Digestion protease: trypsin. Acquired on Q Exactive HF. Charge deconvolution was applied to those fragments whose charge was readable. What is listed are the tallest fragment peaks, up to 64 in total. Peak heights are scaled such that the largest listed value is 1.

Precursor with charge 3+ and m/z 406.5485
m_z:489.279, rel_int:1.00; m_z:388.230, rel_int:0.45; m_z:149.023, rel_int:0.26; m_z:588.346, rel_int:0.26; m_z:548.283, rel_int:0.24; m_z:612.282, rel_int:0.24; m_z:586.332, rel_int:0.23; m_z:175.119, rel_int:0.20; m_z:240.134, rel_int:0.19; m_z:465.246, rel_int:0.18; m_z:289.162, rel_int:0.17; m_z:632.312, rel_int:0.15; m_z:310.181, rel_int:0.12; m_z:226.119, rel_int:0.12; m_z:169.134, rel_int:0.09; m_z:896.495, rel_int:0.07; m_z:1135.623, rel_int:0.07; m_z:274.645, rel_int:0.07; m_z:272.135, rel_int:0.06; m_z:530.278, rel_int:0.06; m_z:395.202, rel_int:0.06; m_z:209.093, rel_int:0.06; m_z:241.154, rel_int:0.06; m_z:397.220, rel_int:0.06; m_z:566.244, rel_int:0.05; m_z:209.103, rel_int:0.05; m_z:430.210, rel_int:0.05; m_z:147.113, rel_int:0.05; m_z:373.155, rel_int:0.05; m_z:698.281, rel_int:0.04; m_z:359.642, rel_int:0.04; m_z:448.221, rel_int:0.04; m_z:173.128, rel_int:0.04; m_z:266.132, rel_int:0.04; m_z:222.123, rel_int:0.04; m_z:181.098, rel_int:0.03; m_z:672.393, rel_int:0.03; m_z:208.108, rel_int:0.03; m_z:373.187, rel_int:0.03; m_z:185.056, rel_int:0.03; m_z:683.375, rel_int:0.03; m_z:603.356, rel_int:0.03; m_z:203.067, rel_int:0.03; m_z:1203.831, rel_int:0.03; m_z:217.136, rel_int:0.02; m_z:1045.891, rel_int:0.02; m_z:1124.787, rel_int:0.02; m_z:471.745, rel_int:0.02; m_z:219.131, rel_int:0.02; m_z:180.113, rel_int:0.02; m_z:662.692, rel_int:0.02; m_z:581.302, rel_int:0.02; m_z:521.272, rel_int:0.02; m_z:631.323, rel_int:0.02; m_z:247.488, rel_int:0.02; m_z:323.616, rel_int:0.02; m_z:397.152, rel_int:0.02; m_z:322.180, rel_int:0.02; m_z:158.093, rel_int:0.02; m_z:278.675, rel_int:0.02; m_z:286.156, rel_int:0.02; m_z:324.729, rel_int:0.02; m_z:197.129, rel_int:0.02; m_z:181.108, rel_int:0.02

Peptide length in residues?
10 residues in total.

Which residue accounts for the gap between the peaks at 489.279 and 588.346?
Taking the difference yields 99.067, in agreement with valine (V), residue mass 99.068.

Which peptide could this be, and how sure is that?
* EKPQM[Oxidation]VTVNR (confidence 99%)

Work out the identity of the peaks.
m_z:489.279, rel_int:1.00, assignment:y4; m_z:388.230, rel_int:0.45, assignment:y3; m_z:149.023, rel_int:0.26, assignment:none; m_z:588.346, rel_int:0.26, assignment:y5; m_z:548.283, rel_int:0.24, assignment:none; m_z:612.282, rel_int:0.24, assignment:b5-18; m_z:586.332, rel_int:0.23, assignment:none; m_z:175.119, rel_int:0.20, assignment:y1; m_z:240.134, rel_int:0.19, assignment:b2-18; m_z:465.246, rel_int:0.18, assignment:b8^2; m_z:289.162, rel_int:0.17, assignment:y2; m_z:632.312, rel_int:0.15, assignment:none; m_z:310.181, rel_int:0.12, assignment:none; m_z:226.119, rel_int:0.12, assignment:int. PQ; m_z:169.134, rel_int:0.09, assignment:none; m_z:896.495, rel_int:0.07, assignment:y8-64; m_z:1135.623, rel_int:0.07, assignment:none; m_z:274.645, rel_int:0.07, assignment:none; m_z:272.135, rel_int:0.06, assignment:y2-17; m_z:530.278, rel_int:0.06, assignment:none; m_z:395.202, rel_int:0.06, assignment:none; m_z:209.093, rel_int:0.06, assignment:none; m_z:241.154, rel_int:0.06, assignment:none; m_z:397.220, rel_int:0.06, assignment:none; m_z:566.244, rel_int:0.05, assignment:none; m_z:209.103, rel_int:0.05, assignment:none; m_z:430.210, rel_int:0.05, assignment:none; m_z:147.113, rel_int:0.05, assignment:none; m_z:373.155, rel_int:0.05, assignment:int. PQM[Oxidation]; m_z:698.281, rel_int:0.04, assignment:none; m_z:359.642, rel_int:0.04, assignment:none; m_z:448.221, rel_int:0.04, assignment:none; m_z:173.128, rel_int:0.04, assignment:none; m_z:266.132, rel_int:0.04, assignment:none; m_z:222.123, rel_int:0.04, assignment:none; m_z:181.098, rel_int:0.03, assignment:none; m_z:672.393, rel_int:0.03, assignment:none; m_z:208.108, rel_int:0.03, assignment:none; m_z:373.187, rel_int:0.03, assignment:none; m_z:185.056, rel_int:0.03, assignment:none; m_z:683.375, rel_int:0.03, assignment:none; m_z:603.356, rel_int:0.03, assignment:none; m_z:203.067, rel_int:0.03, assignment:none; m_z:1203.831, rel_int:0.03, assignment:none; m_z:217.136, rel_int:0.02, assignment:none; m_z:1045.891, rel_int:0.02, assignment:none; m_z:1124.787, rel_int:0.02, assignment:none; m_z:471.745, rel_int:0.02, assignment:y8-18^2; m_z:219.131, rel_int:0.02, assignment:none; m_z:180.113, rel_int:0.02, assignment:none; m_z:662.692, rel_int:0.02, assignment:none; m_z:581.302, rel_int:0.02, assignment:none; m_z:521.272, rel_int:0.02, assignment:none; m_z:631.323, rel_int:0.02, assignment:none; m_z:247.488, rel_int:0.02, assignment:none; m_z:323.616, rel_int:0.02, assignment:none; m_z:397.152, rel_int:0.02, assignment:none; m_z:322.180, rel_int:0.02, assignment:none; m_z:158.093, rel_int:0.02, assignment:y1-17; m_z:278.675, rel_int:0.02, assignment:none; m_z:286.156, rel_int:0.02, assignment:none; m_z:324.729, rel_int:0.02, assignment:none; m_z:197.129, rel_int:0.02, assignment:none; m_z:181.108, rel_int:0.02, assignment:none

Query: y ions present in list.
y1, y2, y3, y4 and y5.

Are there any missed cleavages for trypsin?
Zero missed sites.